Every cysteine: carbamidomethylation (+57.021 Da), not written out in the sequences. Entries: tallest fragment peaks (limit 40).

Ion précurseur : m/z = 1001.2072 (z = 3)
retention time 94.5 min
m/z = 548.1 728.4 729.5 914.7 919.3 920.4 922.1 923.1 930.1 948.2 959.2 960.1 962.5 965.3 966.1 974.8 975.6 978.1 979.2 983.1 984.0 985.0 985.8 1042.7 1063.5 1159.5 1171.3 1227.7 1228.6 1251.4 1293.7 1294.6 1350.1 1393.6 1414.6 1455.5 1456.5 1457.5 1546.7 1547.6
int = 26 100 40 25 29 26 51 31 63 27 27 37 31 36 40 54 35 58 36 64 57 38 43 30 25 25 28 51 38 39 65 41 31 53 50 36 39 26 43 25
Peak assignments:
y4 548.1
y9 1159.5
y12 1455.5
y12^2 728.4
b13 1546.7
b16^2 922.1
b18^2 1042.7
b20^2 1171.3
b21^2 1227.7
b22^2 1293.7
b23^2 1350.1
b24^2 1414.6
y12 isotope 1456.5
b13 isotope 1547.6
Suggested sequence: KLTPQSLELFEFLPQAIQEQLMLER
P(correct): 0.90
Modified residues: none
Formula: C137H221N33O40S
Cleavages seen: 8 of 24
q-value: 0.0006
Observed mass: 3000.600 Da
Stretches of unproven order: K1-L13, P14-A16, I17-Q18, E19-Q20

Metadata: Enzyme used for proteolysis: trypsin. Ions fragmented via CID. Low-resolution MS/MS; allow 0.5 m/z on fragment masses.